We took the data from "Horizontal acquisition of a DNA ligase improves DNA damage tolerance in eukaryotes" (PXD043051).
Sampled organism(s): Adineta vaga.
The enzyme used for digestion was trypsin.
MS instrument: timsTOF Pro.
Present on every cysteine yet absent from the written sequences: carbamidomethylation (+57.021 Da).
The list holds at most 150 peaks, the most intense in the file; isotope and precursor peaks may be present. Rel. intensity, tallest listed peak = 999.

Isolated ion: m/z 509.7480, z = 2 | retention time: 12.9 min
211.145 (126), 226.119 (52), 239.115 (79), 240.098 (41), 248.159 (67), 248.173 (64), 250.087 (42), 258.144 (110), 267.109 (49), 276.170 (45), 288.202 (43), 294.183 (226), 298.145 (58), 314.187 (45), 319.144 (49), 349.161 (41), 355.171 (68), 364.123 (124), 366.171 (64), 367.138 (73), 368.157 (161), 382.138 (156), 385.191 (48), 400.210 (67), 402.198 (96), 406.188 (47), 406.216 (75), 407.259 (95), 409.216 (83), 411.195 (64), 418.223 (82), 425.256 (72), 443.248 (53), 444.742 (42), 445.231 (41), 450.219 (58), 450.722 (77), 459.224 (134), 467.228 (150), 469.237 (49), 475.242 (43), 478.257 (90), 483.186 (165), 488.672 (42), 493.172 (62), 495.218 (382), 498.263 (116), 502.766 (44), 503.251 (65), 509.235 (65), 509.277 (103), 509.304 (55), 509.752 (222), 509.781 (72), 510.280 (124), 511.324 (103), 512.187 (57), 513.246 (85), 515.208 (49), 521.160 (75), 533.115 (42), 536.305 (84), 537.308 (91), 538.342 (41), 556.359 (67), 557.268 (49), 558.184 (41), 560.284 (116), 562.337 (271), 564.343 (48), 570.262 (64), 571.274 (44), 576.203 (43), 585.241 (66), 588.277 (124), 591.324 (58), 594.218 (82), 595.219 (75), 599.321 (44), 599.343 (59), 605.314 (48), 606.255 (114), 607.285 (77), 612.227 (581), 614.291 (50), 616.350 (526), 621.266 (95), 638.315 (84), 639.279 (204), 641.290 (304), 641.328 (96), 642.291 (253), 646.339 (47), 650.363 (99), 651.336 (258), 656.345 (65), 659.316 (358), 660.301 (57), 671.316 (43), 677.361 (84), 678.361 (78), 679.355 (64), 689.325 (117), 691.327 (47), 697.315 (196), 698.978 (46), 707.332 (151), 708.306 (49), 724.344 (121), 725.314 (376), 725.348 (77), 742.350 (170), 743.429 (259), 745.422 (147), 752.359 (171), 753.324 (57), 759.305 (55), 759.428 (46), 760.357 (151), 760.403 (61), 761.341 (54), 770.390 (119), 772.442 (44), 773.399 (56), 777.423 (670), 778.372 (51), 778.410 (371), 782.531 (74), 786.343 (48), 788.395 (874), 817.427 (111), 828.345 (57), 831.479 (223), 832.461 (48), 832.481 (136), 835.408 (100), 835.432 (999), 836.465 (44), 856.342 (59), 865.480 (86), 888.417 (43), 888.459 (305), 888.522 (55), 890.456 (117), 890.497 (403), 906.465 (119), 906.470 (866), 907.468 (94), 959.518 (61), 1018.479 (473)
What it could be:
* TEHDEIFK (confidence 99%)
Modifications: none; Precursor mass error: +4.6 ppm; Explained intensity: 20%; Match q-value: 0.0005; Stretches of unproven order: F7-K8
Identified fragments: 788.395 [y6]; 612.227 [b5]; 1018.479 [p]; 725.314 [b6]; 651.336 [y5]; 294.183 [y2]; 697.315 [a6]; 483.186 [b4]; 368.157 [b3]; 459.224 [y7^2]; 770.390 [y6-18]; 407.259 [y3]; 536.305 [y4]; 594.218 [b5-18]; 450.219 [y7-18^2]; 276.170 [y2-18]